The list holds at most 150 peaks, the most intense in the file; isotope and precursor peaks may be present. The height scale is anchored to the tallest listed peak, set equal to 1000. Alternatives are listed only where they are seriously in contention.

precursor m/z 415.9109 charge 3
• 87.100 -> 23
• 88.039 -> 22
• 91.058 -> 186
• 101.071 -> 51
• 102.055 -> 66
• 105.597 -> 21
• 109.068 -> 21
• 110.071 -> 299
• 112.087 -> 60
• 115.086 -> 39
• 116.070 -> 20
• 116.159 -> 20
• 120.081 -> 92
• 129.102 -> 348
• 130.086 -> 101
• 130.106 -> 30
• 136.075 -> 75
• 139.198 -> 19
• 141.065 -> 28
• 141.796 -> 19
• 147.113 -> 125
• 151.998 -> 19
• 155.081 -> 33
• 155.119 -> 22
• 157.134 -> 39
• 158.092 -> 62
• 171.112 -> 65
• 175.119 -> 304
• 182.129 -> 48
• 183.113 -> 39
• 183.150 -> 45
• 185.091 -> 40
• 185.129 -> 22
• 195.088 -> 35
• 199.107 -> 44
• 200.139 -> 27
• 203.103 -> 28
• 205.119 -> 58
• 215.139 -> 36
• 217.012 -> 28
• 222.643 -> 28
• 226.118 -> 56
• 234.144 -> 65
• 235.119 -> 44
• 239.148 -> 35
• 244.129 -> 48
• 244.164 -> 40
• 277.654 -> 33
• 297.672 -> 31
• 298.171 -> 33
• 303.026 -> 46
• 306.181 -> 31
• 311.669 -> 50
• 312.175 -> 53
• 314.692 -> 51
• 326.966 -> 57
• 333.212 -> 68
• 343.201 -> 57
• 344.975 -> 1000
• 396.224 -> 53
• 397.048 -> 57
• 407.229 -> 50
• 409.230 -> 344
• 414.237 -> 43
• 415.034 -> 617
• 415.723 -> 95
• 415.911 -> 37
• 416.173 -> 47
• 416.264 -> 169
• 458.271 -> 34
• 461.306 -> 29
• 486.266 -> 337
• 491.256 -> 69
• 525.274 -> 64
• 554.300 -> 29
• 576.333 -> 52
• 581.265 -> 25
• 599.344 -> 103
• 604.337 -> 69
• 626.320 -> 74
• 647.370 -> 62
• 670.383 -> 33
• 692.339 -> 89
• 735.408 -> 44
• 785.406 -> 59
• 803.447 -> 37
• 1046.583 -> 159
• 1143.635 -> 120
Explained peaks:
m/z 147.11: y1 +K
m/z 234.14: y2 +S
m/z 333.21: y3 +V
m/z 461.31: y4 +K
m/z 576.33: y5 +D
m/z 647.37: y6 +A
m/z 486.27: b4
m/z 599.34: b5 +L
m/z 670.38: b6 +A
m/z 785.41: b7 +D
m/z 129.10: y1-H2O
m/z 130.09: y1-NH3
m/z 222.64: y4-NH3 2+
m/z 239.15: b2-NH3
m/z 120.08: b2-NH3 2+
m/z 458.27: a4
m/z 415.91: prec 3+
m/z 88.04: immonium D
m/z 102.06: immonium E
m/z 112.09: immonium R-NH3
m/z 130.11: y1-H2O 13C
Candidates, best first:
  VRTELADKVSK - 99%
Modifications: none; Chemical formula: C53H96N16O18; Calculated monoisotopic mass: 1244.7089 Da; Precursor mass error: +1.6 ppm; Matched intensity: 24%; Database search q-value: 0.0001; Protein: Myosin-9 (Myh9, Q62812); Observed mass: 1244.711 Da; Order not fixed by the main ion series: V1-E4

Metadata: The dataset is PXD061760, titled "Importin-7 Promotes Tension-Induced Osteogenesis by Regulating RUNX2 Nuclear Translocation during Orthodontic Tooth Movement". Biological source: Rattus norvegicus. Sample conditions: material: bone marrow mesenchymal stem cells (lysate); pull-down: anti-IPO7 antibody; extract: immunoprecipitate. Proteins were subjected to digestion with trypsin. Instrument = Q Exactive. Peaks come from MaxQuant's processed lists, in which most multiply charged fragments are given as 1+.